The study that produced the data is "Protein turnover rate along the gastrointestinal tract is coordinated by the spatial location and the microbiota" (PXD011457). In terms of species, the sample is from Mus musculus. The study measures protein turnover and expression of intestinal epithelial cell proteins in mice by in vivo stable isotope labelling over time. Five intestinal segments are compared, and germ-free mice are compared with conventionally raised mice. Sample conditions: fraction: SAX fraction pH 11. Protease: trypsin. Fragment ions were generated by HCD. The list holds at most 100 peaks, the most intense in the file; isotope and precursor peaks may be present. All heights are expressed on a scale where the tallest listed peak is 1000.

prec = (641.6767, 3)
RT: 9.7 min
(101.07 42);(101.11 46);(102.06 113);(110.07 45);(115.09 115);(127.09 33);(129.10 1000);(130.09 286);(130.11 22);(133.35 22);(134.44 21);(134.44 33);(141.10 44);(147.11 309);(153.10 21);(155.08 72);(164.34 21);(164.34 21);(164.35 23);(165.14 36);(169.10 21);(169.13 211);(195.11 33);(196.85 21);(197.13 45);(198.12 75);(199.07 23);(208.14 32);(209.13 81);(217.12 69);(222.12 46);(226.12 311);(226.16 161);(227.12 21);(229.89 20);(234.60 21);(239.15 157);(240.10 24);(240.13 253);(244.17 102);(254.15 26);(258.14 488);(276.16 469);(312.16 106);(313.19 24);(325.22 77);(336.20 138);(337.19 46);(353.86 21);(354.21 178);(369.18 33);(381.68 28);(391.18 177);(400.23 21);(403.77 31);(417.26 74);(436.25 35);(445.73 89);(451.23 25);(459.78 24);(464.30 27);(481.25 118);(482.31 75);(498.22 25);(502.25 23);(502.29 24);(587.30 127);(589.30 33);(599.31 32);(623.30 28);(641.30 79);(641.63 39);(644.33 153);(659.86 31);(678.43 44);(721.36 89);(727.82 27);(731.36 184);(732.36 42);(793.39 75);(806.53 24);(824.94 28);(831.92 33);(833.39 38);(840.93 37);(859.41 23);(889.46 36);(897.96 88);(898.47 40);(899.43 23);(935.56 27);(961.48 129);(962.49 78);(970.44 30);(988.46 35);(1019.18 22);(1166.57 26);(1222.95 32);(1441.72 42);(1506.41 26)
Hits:
  KPQKPVKEEQSGPVDEK, probability 99%
Modified residues: none
Molecular formula: C83H139N23O29
Theoretical neutral mass: 1922.0109 Da
Intensity explained: 71%
Organism: Mus musculus
Observed mass: 1922.008 Da
Fragment matches: [(101.07, "Q immonium"), (101.11, "a1"), (102.06, "E immonium"), (127.09, "int(GP-CO)"), (129.10, "y1-H2O"), (130.09, "y1-NH3"), (130.11, "y1-H2O 13C"), (147.11, "y1"), (155.08, "int(GP)"), (169.10, "b3-NH3^2"), (169.13, "int(PV-CO)"), (197.13, "int(PV)"), (198.12, "int(PQ-CO)"), (208.14, "b2-H2O"), (209.13, "b2-NH3"), (226.12, "int(PQ)"), (226.16, "b2"), (227.12, "int(PQ) 13C"), (254.15, "int(GPV)"), (258.14, "y2-H2O"), (276.16, "y2"), (312.16, "int(PVD)"), (325.22, "int(KPV)"), (336.20, "b3-H2O"), (337.19, "b3-NH3"), (354.21, "b3"), (369.18, "int(GPVD)"), (391.18, "y3"), (403.77, "b7^2"), (459.78, "b8-NH3^2"), (464.30, "b4-H2O"), (482.31, "b4"), (587.30, "y5"), (623.30, "y11^2"), (644.33, "y6"), (659.86, "b12-H2O^2"), (678.43, "b6"), (721.36, "y13^2"), (731.36, "y7"), (732.36, "y7 13C"), (806.53, "b7"), (840.93, "y15-NH3^2"), (859.41, "y8"), (897.96, "y16^2"), (898.47, "y16^2 13C"), (935.56, "b8"), (970.44, "y9-H2O"), (988.46, "y9"), (1441.72, "y13")]